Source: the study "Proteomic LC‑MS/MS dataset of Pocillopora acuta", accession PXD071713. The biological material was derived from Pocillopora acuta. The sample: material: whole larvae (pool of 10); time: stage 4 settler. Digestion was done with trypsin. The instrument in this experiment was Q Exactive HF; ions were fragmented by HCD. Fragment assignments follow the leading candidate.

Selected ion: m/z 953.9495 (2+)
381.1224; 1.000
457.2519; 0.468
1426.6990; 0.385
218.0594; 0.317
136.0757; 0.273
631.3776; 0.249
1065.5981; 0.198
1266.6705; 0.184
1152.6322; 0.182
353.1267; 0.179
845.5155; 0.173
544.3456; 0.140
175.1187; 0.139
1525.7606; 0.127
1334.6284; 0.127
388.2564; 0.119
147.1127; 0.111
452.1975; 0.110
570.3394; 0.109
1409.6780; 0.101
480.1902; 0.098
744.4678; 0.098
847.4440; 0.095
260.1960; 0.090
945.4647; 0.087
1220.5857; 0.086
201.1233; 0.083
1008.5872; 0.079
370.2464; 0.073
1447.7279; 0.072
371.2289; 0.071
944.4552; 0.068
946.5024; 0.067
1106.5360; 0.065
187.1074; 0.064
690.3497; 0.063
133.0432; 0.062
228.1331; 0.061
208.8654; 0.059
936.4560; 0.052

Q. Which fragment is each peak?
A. y4 (457.2519) | imm Y (136.0757) | y1 (175.1187) | y11 (1334.6284) | y5 (570.3394) | y7 (847.4440) | y10 (1220.5857) | y12 (1447.7279) | y8 (946.5024) | y9 (1106.5360) | a2 (187.1074) | imm C(cam) (133.0432)

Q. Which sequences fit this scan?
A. {"DVSSALNNC(cam)VNYLPGQR": "90%"}
Probable second peptide in the scan: C(cam)GYVC(cam)NSGYTLSGVQIK/2 at m/z 953.45, with y1 (147.1127) | b2 (218.0594) | y2 (260.1960) | b3 (381.1224) | y3 (388.2564) | b4 (480.1902) | y5 (544.3456) | y6 (631.3776) | y8 (845.5155) | y10 (1065.5981) | y11 (1152.6322) | y12 (1266.6705) | y13 (1426.6990) | y14 (1525.7606)